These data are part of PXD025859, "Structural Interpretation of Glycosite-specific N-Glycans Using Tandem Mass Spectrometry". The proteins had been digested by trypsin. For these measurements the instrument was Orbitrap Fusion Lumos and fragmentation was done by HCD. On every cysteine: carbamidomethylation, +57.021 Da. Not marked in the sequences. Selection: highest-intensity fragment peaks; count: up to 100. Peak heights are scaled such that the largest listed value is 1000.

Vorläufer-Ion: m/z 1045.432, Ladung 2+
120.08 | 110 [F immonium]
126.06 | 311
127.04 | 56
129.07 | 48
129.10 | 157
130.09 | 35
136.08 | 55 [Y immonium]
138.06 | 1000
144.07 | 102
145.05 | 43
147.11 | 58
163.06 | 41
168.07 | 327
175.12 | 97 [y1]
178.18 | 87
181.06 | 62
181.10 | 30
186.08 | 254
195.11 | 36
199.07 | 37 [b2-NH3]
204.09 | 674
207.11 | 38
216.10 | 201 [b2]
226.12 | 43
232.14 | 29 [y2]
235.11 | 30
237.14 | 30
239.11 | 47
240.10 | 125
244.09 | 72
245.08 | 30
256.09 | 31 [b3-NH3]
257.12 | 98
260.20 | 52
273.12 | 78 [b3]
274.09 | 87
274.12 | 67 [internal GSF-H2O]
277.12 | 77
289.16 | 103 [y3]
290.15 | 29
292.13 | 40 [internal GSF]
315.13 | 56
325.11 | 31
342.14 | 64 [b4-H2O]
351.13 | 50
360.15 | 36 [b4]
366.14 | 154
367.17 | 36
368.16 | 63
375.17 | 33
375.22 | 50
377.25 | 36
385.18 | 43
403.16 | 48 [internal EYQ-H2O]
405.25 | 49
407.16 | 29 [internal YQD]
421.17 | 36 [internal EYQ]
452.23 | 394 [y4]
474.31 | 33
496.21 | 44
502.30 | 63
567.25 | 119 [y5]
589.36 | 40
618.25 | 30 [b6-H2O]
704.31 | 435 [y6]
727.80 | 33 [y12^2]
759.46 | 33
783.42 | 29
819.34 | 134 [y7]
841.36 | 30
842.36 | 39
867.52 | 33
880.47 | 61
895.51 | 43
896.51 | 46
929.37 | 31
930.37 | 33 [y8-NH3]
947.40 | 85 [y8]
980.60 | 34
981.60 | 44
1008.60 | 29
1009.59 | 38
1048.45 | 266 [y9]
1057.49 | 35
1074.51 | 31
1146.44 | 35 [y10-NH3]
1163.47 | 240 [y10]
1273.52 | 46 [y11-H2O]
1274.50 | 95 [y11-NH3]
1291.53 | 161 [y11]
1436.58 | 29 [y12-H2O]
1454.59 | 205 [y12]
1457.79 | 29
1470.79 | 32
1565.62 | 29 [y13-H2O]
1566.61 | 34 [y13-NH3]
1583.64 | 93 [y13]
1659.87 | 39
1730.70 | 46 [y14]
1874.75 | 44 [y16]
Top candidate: SQGSFEYQDTQDHDYGGR
How sure: 99%
Next best: none
Mods: none
Calculated monoisotopic mass: 2088.8409 Da
Matched intensity: 40%
Taxon: Mus musculus
Precursor neutral mass: 2088.849 Da
Order taken from the database: S1-Q2